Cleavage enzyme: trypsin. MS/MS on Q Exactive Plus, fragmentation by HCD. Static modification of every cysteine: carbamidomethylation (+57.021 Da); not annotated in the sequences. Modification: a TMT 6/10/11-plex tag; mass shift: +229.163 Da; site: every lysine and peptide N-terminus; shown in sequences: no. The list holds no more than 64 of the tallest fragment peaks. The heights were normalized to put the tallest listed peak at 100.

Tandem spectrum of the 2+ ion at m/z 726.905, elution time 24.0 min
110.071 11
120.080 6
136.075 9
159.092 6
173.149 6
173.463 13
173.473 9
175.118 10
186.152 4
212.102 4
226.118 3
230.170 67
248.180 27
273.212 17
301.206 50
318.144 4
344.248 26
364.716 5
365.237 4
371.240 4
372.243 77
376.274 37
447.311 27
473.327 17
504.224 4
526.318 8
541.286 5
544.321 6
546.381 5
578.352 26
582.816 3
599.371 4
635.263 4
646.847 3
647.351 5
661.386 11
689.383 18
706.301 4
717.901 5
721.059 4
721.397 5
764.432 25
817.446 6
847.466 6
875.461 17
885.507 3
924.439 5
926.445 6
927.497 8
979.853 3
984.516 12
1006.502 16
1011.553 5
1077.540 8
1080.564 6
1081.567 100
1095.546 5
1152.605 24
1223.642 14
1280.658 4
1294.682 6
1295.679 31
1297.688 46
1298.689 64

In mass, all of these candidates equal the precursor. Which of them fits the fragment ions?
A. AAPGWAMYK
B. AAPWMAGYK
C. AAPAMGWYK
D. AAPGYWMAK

Choice D, AAPGYWMAK. b and y ions that find a matching peak: 10 for A, 8 for B, 8 for C and 16 for D.

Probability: 0.99
Explained peaks: 376.27: y1; 447.31: y2; 578.35: y3; 764.43: y4; 927.50: y5; 984.52: y6; 1081.57: y7; 541.29: y7++; 1152.61: y8; 301.21: b1; 372.24: b2; 526.32: b4; 689.38: b5; 875.46: b6; 1006.50: b7; 1077.54: b8; 273.21: a1; 344.25: a2; 661.39: a5; 847.47: a6; 717.90: p-H2O++; 226.12: int. APG; 318.14: int. PGY; 504.22: int. PGYW; 635.26: int. PGYWM; 706.30: int. PGYWMA; 136.08: imm(Y); 159.09: imm(W); 230.17: tag ion